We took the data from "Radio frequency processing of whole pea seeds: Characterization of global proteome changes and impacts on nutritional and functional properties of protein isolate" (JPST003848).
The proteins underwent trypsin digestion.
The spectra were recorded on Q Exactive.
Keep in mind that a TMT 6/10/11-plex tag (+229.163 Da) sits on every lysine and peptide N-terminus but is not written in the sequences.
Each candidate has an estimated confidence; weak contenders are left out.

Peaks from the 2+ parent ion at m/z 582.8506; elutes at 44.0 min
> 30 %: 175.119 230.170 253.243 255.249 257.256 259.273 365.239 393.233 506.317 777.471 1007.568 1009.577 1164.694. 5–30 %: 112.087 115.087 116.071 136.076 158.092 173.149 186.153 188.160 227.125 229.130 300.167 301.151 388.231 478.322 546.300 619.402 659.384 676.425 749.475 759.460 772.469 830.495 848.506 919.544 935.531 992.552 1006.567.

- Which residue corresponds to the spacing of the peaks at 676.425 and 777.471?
  Observed 101.046, residue mass 101.048, matched to threonine (T).

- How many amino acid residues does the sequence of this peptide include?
  9 amino acid residues.

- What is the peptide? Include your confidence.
  - YLLGTAAAR (prob. 99%)

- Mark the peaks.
  112.087: immonium R-17
136.076: immonium Y
158.092: y1-17
175.119: y1
229.130: y2-17
230.170: whole tag
300.167: y3-17
301.151: int. GTAA
365.239: a1
388.231: y4
393.233: b1
478.322: a2
506.317: b2
546.300: y6
619.402: b3
659.384: y7
676.425: b4
749.475: a5
759.460: b5-18
772.469: y8
777.471: b5
830.495: b6-18
848.506: b6
919.544: b7
1164.694: parent

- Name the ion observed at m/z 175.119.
  For m/z 175.119, the assignment is y1: the last residue (R), charge 1+.

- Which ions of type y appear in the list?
  y1, y4, y6, y7 and y8.